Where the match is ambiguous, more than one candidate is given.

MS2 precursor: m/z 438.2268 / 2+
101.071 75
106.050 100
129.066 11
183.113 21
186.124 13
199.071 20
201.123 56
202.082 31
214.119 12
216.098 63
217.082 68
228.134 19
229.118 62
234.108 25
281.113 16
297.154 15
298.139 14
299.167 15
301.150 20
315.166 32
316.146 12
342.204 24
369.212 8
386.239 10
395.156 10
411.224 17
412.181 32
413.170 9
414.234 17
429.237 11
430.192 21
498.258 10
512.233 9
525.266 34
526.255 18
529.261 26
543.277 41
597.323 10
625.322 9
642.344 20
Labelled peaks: y1 at 106.05; y2 at 234.11; b2 at 229.12; b3 at 342.20; b4 at 429.24; b5 at 543.28; b6 at 642.34; y2-H2O at 216.10; y2-NH3 at 217.08; y3-H2O at 315.17; y3-NH3 at 316.15; y4-NH3 at 430.19; b4-H2O at 411.22; b5-H2O at 525.27; b5-NH3 at 526.26; b6-NH3 at 625.32; a2 at 201.12; int NV-CO at 186.12; int SN at 202.08; int NV at 214.12; int VQ at 228.13; int SNV at 301.15; int LSNV at 414.23; imm. Q at 101.07
Assignment: LDLSNVQS
Confidence: 0.99
Mods: none
Theoretical neutral mass: 874.4396 Da
Precursor error: -0.6 ppm
Matched intensity: 77%
Backbone bonds with an ion: 6 of 7
Protein's organism: Homo sapiens
Neutral mass: 874.439 Da

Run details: Sample origin: Homo sapiens. Sample conditions: material: recombinant tau 0N4R protein; genotype: wild type tau; treatment: PKA then GSK-3beta phosphorylation. Digested with trypsin. The mass spectrometer was Q Exactive.